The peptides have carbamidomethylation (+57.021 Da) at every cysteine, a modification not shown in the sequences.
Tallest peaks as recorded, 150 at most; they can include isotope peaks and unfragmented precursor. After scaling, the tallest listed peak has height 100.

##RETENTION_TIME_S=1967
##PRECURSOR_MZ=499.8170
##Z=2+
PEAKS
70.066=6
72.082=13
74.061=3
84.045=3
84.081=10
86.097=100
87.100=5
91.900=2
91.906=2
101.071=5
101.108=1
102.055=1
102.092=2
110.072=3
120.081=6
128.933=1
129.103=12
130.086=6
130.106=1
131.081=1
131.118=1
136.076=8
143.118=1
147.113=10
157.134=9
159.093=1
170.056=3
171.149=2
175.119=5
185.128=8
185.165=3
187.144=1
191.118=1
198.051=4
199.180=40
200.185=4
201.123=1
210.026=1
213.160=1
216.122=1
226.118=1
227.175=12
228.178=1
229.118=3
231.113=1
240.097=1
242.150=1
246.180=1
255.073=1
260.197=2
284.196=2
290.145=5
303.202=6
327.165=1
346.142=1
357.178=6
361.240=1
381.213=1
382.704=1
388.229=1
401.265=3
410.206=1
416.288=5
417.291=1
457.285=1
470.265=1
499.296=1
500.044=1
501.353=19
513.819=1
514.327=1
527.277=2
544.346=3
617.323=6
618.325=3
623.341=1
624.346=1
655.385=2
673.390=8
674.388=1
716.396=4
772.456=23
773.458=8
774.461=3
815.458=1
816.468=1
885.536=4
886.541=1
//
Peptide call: IIVEQLGVK - 99%
Elemental formula: C46H83N11O13
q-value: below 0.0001
Residues whose order the peaks leave open: none
Annotation: 86.097 = L/I immonium, 199.180 = a2, 772.456 = y7, 72.082 = V immonium, 227.175 = b2, 129.103 = y1-H2O, 84.081 = K-NH3 immonium, 147.113 = y1, 773.458 = y7 13C, 673.390 = y6, 357.178 = internal VEQ, 303.202 = y3, 130.086 = y1-NH3, 416.288 = y4, 87.100 = L/I immonium 13C, 101.071 = Q immonium, 885.536 = y8, 200.185 = a2 13C, 229.118 = internal VE, 84.045 = E-H2O immonium, 185.165 = internal IV-CO, 544.346 = y5, 774.461 = y7 13C2, 201.123 = internal VE-CO, 228.178 = b2 13C, 213.160 = internal IV, 886.541 = y8 13C, 674.388 = y6 13C, 242.150 = internal QL, 417.291 = y4 13C, 246.180 = y2, 130.106 = y1-H2O 13C, 102.055 = E immonium, 101.108 = K immonium

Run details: Proteins were subjected to digestion with trypsin. Which instrument and fragmentation? Q Exactive HF and HCD.